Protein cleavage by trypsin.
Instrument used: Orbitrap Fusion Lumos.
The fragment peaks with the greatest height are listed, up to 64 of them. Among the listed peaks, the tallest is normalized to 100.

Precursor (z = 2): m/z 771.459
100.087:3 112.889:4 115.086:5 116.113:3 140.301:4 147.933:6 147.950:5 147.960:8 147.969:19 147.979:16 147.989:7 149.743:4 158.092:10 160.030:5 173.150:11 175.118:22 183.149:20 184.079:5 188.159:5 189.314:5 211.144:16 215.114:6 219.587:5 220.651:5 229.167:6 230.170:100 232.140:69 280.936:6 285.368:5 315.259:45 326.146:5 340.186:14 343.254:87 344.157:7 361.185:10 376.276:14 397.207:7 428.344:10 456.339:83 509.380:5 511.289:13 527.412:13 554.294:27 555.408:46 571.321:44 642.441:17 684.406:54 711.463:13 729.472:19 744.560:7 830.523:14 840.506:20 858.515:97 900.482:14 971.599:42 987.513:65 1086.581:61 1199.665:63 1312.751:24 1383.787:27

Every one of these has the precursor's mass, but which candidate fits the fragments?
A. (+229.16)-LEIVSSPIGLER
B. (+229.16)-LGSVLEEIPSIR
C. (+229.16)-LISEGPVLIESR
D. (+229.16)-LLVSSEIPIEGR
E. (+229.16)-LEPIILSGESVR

The answer is D, (+229.16)-LLVSSEIPIEGR.

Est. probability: 99%
Explained peaks: 230.17: whole tag, 858.52: b6, 343.25: b1, 456.34: b2, 232.14: y2, 987.51: y9, 1199.67: y11, 1086.58: y10, 684.41: y6, 555.41: b3, 315.26: a1, 571.32: y5, 971.60: b7, 554.29: y5-NH3, 175.12: y1, 840.51: b6-H2O, 183.15: internal IP-CO, 729.47: b5, 642.44: b4, 211.14: internal IP, 340.19: internal EIP, 830.52: a6, 900.48: y8, 527.41: a3, 711.46: b5-H2O, 158.09: y1-NH3, 361.19: y3, 428.34: a2, 397.21: internal PIEG, 344.16: y3-NH3, 215.11: y2-NH3